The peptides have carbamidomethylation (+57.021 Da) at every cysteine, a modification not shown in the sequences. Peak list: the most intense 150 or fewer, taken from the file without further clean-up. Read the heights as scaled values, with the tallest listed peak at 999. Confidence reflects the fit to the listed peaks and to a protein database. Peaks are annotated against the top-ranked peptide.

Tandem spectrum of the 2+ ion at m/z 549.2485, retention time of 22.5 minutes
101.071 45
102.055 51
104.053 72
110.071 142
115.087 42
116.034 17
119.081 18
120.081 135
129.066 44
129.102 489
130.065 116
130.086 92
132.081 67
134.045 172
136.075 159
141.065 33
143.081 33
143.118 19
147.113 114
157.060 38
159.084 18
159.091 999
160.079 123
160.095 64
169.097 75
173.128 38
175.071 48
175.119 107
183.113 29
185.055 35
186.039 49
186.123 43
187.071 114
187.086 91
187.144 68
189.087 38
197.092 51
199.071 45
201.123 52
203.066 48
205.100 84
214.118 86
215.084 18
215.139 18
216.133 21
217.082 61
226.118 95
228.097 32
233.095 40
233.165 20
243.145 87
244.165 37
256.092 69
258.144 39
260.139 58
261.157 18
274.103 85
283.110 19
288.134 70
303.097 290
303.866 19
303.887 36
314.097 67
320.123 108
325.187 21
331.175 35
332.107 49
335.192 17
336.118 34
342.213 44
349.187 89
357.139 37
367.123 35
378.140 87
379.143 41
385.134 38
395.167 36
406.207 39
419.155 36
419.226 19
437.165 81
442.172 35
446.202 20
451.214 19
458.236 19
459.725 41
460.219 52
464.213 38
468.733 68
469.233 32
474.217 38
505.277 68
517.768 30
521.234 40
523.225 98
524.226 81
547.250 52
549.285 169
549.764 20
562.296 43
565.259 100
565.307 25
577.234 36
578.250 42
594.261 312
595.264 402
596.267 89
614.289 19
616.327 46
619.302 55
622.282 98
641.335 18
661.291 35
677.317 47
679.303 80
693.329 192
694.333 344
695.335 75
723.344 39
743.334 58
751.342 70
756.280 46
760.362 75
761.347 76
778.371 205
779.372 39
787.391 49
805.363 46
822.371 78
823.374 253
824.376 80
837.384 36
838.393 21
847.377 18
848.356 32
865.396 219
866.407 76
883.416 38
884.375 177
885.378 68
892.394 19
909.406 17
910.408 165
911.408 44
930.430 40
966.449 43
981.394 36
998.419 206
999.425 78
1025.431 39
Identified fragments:
y1-H2O: 116.034
y1: 134.045
immonium Y: 136.075
immonium W: 159.091
immonium W iso1: 160.095
a2: 186.123
b2-NH3: 197.092
b2: 214.118
int. GDT-H2O: 256.092
int. GDT: 274.103
y2: 320.123
b3-NH3: 325.187
int. YGD: 336.118
b3: 342.213
int. KYG: 349.187
int. NKY: 406.207
int. YGDT: 437.165
int. KYGD: 464.213
b8-NH3^2+: 474.217
b4: 505.277
b5: 562.296
b6: 677.317
y6: 756.280
b7-H2O: 760.362
b7-NH3: 761.347
b7: 778.371
b7 iso1: 779.372
y7: 884.375
y7 iso1: 885.378
y8-NH3: 981.394
y8: 998.419
y8 iso1: 999.425
Best candidate: VNKYGDTWD, confident, 99%
Modifications: none | Bond coverage: 8 of 8 | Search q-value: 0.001 | Neutral mass: 1096.482 Da

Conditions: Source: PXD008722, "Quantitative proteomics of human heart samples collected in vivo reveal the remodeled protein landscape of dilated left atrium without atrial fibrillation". Organism: Homo sapiens. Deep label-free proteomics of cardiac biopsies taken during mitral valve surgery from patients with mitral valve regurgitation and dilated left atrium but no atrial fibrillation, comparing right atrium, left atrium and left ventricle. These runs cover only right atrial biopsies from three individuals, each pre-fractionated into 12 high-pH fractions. Proteolysis: trypsin. These are HCD spectra acquired on Q Exactive.